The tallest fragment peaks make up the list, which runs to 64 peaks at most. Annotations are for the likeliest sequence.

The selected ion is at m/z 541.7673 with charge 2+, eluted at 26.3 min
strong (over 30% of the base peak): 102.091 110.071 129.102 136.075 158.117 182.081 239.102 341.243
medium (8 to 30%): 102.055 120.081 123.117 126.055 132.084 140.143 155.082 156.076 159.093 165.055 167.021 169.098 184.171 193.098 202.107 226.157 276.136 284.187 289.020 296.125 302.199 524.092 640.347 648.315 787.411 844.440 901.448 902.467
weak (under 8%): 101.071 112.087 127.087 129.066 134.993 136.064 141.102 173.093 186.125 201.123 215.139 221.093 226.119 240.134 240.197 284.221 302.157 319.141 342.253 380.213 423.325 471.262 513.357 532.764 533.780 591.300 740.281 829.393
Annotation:
* 136.075 = imm. Y
* 182.081 = y1
* 239.102 = y2
* 120.081 = imm. F
* 901.448 = b11
* 787.411 = b9
* 844.440 = b10
* 640.347 = b8
* 155.082 = b2
* 226.157 = a3
* 296.125 = y3
* 127.087 = a2
* 319.141 = internal GGFG
* 221.093 = y2-H2O
* 829.393 = y9
* 532.764 = parent-H2O++
Possible identities:
1. GPVKGSGGFGGY (0.99)
Molecular formula: C49H71N13O15
Precursor error: +0.7 ppm
Matched intensity: 31%
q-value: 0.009
Observed mass: 1081.520 Da
Residues whose order the peaks leave open: G1-P2, K4-G8

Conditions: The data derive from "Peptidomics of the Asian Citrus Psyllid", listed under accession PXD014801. The analysed material came from Diaphorina citri. Undigested sample; no protease applied. Instrument used: Orbitrap Fusion Lumos.